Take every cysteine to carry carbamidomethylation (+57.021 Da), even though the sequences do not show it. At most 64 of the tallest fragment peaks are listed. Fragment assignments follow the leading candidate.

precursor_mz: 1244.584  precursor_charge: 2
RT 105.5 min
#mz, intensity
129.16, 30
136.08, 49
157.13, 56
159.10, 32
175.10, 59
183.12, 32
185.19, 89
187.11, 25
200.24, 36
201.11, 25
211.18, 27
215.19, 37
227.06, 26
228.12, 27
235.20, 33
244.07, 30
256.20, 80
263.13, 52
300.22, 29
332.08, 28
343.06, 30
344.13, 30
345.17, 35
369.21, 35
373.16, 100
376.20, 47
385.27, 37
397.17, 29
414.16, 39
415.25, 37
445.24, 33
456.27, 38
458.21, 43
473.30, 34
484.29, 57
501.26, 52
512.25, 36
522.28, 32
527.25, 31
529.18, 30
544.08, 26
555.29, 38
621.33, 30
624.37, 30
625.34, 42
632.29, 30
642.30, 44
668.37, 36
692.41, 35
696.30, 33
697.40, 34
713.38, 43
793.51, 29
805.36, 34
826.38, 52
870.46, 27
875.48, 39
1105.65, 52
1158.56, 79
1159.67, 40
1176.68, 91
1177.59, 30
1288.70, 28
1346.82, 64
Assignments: [(175.10, "y1"), (373.16, "y3"), (501.26, "y4"), (632.29, "y5"), (875.48, "y7"), (1158.56, "y9"), (185.19, "b2"), (256.20, "b3"), (369.21, "b4"), (484.29, "b5"), (713.38, "b7"), (826.38, "b8"), (696.30, "b7-NH3"), (228.12, "a3"), (456.27, "a5"), (157.13, "a2 or y1-H2O"), (136.08, "imm Y"), (159.10, "imm W"), (1159.67, "y9 isotope")]
Proposed peptide: AIALDDNLPYDEPWGWMQPTR
Probability correct: 99%
Mods: none
Intensity explained: 38%
Cleavages seen: 12 of 20
Neutral mass: 2487.153 Da
Residues the ladder does not order: A1-I2, D6-N7, P9-E12, P13-W14, G15-W16, P19-T20

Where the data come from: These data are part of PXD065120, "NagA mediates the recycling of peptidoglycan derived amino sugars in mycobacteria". Biological source: Mycolicibacterium smegmatis. Protein cleavage by trypsin. Instrument = Orbitrap Fusion. Fragments were measured at unit resolution, so match them within 0.5 m/z.